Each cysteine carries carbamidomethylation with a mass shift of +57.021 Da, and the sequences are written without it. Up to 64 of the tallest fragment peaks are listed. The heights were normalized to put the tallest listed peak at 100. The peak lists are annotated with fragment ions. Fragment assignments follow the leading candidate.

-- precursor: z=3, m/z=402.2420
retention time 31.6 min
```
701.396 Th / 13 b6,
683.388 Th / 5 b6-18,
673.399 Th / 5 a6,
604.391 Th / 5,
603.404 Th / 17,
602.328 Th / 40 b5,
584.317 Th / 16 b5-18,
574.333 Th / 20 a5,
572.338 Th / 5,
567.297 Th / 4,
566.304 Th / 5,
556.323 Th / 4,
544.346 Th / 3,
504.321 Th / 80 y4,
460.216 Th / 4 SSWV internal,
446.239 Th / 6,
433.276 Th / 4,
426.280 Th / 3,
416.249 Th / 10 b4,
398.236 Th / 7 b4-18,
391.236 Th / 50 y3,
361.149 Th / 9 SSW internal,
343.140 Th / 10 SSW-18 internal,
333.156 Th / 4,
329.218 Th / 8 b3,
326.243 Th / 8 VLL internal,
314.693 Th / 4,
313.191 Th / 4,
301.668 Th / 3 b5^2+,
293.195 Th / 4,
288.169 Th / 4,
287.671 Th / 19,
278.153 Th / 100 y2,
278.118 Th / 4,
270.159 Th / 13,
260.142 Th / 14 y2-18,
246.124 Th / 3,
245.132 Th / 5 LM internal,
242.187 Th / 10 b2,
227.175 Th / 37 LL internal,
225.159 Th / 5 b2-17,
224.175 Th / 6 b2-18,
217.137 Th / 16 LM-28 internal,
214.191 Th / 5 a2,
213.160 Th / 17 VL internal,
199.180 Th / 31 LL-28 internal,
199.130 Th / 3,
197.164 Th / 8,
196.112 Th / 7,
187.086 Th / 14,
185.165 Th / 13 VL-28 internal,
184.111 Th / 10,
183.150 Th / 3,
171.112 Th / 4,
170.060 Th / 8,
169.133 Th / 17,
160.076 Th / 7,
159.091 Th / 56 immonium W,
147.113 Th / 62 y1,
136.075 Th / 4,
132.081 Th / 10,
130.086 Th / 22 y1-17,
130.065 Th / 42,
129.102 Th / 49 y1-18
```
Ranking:
1. KLSSWVLLMK - 99%
PTMs: none; Elemental formula: C57H97N13O13S; Theoretical neutral mass: 1203.7050 Da; Cleavages seen: 8 of 9; Organism: Homo sapiens; Order not shown by the fragments: K1-L2

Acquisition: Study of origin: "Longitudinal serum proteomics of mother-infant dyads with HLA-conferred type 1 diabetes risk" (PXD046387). The sample derives from Homo sapiens. Experimental condition: material: serum; clinical group: HLA-conferred type 1 diabetes risk; time: time of delivery. The sample was digested using trypsin. Fragmentation: HCD; instrument: Q Exactive HF.